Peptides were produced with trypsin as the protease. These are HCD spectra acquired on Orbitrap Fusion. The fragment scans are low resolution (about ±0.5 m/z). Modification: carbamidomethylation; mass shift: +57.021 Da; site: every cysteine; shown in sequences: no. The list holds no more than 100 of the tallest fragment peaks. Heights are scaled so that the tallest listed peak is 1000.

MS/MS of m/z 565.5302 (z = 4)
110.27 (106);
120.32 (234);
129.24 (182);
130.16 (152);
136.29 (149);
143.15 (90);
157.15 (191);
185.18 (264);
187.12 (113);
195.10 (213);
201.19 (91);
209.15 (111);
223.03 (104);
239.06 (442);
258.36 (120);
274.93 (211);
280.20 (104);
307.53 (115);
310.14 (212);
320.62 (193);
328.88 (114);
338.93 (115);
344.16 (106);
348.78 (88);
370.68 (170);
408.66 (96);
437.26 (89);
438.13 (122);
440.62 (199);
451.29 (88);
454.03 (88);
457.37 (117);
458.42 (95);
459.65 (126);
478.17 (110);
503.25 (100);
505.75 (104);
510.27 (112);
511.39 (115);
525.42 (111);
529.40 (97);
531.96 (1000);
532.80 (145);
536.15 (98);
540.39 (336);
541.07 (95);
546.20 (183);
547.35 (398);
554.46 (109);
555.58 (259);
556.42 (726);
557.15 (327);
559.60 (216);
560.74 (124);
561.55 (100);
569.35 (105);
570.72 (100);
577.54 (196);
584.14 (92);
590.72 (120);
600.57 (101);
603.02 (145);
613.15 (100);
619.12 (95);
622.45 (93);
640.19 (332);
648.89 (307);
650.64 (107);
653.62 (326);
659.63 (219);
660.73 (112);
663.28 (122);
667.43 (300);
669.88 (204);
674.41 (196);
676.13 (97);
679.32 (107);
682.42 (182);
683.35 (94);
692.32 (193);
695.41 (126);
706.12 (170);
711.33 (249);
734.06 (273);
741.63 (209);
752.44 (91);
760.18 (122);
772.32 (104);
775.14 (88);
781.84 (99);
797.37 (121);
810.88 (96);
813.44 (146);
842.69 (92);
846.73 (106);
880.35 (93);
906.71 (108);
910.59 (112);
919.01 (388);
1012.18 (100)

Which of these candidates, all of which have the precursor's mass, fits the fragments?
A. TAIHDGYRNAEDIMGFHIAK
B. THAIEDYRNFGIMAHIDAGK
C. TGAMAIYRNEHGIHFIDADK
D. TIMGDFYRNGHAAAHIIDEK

Answer B: THAIEDYRNFGIMAHIDAGK.

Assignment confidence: near certain
Assignments:
  239.06 b2
  274.93 y3
  310.14 b3
  503.25 y5
  531.96 y14^3+
  640.19 y6
  667.43 b6
  711.33 y7
  775.14 b13^2+
  919.01 y16^2+